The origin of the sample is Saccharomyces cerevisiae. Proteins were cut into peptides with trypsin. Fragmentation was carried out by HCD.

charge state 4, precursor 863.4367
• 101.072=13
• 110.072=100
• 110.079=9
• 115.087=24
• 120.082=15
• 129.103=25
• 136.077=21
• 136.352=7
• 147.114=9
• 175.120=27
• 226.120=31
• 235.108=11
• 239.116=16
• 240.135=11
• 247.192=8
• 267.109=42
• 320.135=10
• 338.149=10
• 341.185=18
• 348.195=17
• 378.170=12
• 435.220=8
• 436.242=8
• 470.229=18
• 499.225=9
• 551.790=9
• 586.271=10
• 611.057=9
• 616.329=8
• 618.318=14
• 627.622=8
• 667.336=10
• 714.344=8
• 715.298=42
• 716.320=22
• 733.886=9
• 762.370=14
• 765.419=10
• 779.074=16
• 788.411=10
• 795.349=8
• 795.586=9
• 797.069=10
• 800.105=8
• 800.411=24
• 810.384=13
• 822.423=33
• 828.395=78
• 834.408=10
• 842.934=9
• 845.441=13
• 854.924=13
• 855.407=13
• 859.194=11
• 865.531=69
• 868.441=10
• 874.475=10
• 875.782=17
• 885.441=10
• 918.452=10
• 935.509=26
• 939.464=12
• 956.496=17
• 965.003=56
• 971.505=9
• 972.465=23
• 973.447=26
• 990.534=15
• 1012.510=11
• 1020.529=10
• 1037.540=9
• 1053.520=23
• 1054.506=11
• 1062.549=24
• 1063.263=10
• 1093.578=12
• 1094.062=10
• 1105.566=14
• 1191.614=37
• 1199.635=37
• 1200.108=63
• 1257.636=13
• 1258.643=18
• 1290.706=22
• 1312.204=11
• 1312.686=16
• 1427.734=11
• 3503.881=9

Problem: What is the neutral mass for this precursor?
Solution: The m/z less the proton mass (1.00728), all multiplied by 4, is 3449.718 Da.

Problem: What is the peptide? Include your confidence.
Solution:
* HEATFELPQPDKEPGTVFHVQQLGFTLNDR (prob. 0.99)

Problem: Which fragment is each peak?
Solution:
immonium Q	101.072
immonium H	110.072
immonium F	120.082
y1	175.120
a2	239.116
b2	267.109
b3-H2O	320.135
b3	338.149
internal PDK	341.185
internal TVF	348.195
internal TFE	378.170
internal PDKE	470.229
b5	586.271
y5	618.318
b6	715.298
b14²⁺	810.384
y7	822.423
b7	828.395
p-NH3⁴⁺	859.194
y8-NH3	918.452
y8	935.509
y17-NH3²⁺	956.496
y17²⁺	965.003
b18²⁺	1012.510
y18-H2O²⁺	1020.529
b9	1053.520
y19²⁺	1093.578
y10	1191.614
y21²⁺	1199.635
b22²⁺	1258.643
y11	1290.706
y12	1427.734

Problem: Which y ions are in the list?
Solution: y1, y5, y7, y8, y10, y11, y12, y17, y19 and y21.

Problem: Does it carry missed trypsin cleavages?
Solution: 1 altogether: after K12.

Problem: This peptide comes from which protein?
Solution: GrpE protein homolog, mitochondrial (MGE1, P38523), residues 184 to 213.

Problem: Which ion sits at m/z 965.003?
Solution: m/z 965.003 is labelled y17²⁺, which refers to the last 17 residues (PGTVFHVQQLGFTLNDR), charge 2+.